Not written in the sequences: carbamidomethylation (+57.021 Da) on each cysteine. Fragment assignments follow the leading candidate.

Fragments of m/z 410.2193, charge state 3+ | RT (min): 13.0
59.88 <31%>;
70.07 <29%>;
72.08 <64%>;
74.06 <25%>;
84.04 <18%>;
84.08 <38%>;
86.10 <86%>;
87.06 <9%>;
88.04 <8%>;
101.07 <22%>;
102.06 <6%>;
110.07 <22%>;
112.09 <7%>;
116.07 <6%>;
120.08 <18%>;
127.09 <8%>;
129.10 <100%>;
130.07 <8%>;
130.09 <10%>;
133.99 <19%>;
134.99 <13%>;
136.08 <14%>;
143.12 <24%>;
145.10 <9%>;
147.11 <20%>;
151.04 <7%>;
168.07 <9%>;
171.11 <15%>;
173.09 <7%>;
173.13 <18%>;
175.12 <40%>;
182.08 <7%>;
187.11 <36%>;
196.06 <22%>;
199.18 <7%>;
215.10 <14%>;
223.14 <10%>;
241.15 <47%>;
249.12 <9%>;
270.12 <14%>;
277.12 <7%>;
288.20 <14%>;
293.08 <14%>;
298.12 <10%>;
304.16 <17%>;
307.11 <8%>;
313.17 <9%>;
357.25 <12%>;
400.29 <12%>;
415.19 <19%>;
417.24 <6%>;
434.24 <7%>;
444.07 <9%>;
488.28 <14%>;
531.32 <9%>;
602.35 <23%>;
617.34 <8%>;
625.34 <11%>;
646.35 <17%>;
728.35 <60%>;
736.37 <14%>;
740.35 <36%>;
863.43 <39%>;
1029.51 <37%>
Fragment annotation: 175.12 [y1 +R], 288.20 [y2 +L], 417.24 [y3 +E], 488.28 [y4 +A], 625.34 [y5 +H], 313.17 [y5(2+)], 1029.51 [y8 +FEQ], 736.37 [y6-17], 84.04 [imm. E-18], 84.08 [imm. K-17], 86.10 [imm. L/I], 101.07 [imm. Q], 102.06 [imm. E], 110.07 [imm. H], 112.09 [imm. R-17], 120.08 [imm. F]
Rank 1: AKFEQHAELR - confident, 99%
PTMs: none; Precursor error: +0.0 ppm; Backbone bonds with an ion: 6 of 9; Neutral mass: 1227.636 Da; Order taken from the database: A1-K2, F3-Q5

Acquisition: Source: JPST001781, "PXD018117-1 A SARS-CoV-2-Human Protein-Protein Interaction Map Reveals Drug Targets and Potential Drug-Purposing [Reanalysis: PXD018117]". The protein sample was treated with trypsin for digestion. MS instrument: Q Exactive Plus.